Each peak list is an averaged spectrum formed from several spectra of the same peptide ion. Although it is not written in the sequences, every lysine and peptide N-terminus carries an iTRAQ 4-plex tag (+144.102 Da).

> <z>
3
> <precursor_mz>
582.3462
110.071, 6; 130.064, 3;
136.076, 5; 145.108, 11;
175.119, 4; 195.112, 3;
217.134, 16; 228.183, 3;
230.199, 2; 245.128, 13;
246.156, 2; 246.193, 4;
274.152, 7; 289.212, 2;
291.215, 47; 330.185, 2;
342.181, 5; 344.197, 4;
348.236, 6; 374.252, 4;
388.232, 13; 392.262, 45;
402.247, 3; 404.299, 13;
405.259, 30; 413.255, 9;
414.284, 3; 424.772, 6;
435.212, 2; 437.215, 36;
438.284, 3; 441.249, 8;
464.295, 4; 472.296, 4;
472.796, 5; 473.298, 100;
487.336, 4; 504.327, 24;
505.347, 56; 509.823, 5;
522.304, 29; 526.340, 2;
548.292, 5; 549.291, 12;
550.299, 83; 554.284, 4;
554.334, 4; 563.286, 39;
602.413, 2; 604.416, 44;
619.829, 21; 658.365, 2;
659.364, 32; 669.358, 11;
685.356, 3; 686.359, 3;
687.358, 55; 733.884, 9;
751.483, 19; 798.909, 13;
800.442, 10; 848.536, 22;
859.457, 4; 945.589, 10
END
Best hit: EYIHIPPFVLTK
Chance of being right: 99%
Mods: only the fixed ones
Monoisotopic mass: 1744.0167 Da
Intensity explained: 72%
Order taken from the database: none
Fragment matches:
H immonium	110.071
Y immonium	136.076
cleaved tag	145.108
PP internal	195.112
PF-CO internal	217.134
PF internal	245.128
a1	246.156
b1	274.152
y1	291.215
PPF internal	342.181
PFV internal	344.197
y2-H2O	374.252
y2	392.262
y6++	424.772
b2	437.215
PPFV internal	441.249
y7-H2O++	464.295
y7++	473.298
y3-H2O	487.336
y3	505.347
a3	522.304
b3	550.299
PPFVL internal	554.334
y4	604.416
a4	659.364
b4	687.358
y5	751.483
b5	800.442
y6	848.536
y7	945.589

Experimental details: Species sampled: Plasmodium falciparum. Fragmentation | HCD.